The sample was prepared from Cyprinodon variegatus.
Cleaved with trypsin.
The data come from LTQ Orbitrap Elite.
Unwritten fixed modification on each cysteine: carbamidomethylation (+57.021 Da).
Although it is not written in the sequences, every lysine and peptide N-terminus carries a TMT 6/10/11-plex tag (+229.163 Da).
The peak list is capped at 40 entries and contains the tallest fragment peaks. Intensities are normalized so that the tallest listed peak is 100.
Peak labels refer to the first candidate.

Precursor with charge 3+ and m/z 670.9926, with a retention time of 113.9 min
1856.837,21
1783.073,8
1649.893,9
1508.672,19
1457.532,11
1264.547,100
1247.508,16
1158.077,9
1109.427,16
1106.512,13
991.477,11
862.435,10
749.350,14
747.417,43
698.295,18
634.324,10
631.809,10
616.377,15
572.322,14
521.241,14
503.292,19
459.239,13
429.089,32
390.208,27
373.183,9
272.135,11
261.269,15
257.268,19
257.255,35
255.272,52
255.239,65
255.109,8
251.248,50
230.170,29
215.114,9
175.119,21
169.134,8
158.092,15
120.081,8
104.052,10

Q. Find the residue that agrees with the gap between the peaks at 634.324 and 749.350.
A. The separation is 115.026, consistent with aspartate (D) at residue mass 115.027.

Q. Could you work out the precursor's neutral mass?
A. Neutral mass: 2009.956 Da; formula: (m/z − 1.00728) × 3.

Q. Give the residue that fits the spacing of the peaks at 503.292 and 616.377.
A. The gap comes to 113.085. The residue that fits is leucine or isoleucine (L/I), residue mass 113.084.

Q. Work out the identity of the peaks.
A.
- y1, 175.12
- y5, 503.29
- y6, 616.38
- y7, 747.42
- y8, 862.44
- y9, 991.48
- y10, 1106.51
- y11^2, 631.81
- b2, 521.24
- b3, 634.32
- b4, 749.35
- b8, 1264.55
- b9^2, 698.30
- b10, 1508.67
- y1-NH3, 158.09
- y2-NH3, 215.11
- y3-NH3, 272.14
- y4-NH3, 373.18
- imm M, 104.05
- tag ion, 230.17

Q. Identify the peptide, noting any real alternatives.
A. CMLDRDEDMLITGGR - confident, 99%

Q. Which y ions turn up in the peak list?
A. y1, y5, y6, y7, y8, y9, y10 and y11.

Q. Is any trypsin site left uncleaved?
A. Total missed: 1 (after R5).